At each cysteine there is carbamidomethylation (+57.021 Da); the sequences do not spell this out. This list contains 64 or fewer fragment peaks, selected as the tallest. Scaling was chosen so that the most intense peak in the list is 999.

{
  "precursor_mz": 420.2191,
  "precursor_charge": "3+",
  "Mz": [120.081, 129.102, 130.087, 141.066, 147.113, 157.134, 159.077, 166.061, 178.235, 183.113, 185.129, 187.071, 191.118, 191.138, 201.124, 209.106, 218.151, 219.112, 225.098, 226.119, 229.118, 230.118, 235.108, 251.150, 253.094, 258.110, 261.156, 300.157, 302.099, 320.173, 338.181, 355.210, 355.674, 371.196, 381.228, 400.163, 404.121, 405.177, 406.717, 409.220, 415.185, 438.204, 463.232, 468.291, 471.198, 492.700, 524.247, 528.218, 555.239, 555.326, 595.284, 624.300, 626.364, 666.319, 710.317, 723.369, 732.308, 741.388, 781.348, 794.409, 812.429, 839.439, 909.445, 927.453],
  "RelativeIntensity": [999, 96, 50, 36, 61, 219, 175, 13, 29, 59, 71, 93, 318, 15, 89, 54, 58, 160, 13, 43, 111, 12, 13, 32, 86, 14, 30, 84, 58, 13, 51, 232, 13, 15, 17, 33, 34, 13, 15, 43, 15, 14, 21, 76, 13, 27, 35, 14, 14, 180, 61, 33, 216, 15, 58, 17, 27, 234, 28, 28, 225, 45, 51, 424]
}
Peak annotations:
- 120.08: imm. F
- 129.10: y1-H2O
- 130.09: y1-NH3
- 141.07: internal AS-H2O
- 147.11: y1
- 157.13: internal AL-CO
- 159.08: internal AS
- 185.13: internal AL
- 187.07: internal DA
- 191.12: a2
- 201.12: y2-NH3
- 209.11: internal HA
- 218.15: y2
- 219.11: b2
- 229.12: internal LD
- 251.15: internal LH
- 258.11: internal ADA
- 300.16: internal ALD
- 302.10: internal DAD
- 338.18: y3-NH3
- 355.21: y3
- 371.20: y7^2
- 406.72: y8^2
- 409.22: internal ASLH
- 415.19: internal LDAD
- 468.29: y4
- 555.33: y5
- 626.36: y6
- 723.37: y7-H2O
- 741.39: y7
- 794.41: y8-H2O
- 812.43: y8
- 909.45: y9-H2O
- 927.45: y9
Ranking:
- FALDADASLHAK 0.99
Chemical formula: C56H87N15O18; Monoisotopic mass: 1257.6354 Da; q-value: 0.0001; Neutral mass: 1257.635 Da

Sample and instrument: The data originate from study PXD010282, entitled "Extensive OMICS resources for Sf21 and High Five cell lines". Species listed for the study: Spodoptera frugiperda and Trichoplusia ni. Recorded for this sample: strain: High Five; material: cells; extract: tryptic peptides, high pH reversed-phase prefractionated; method: MaxQuant Andromeda peak list, HCD FTMS. The enzyme used for digestion was trypsin. Processing: isotope clusters collapsed and converted to charge 1; other peaks left as measured.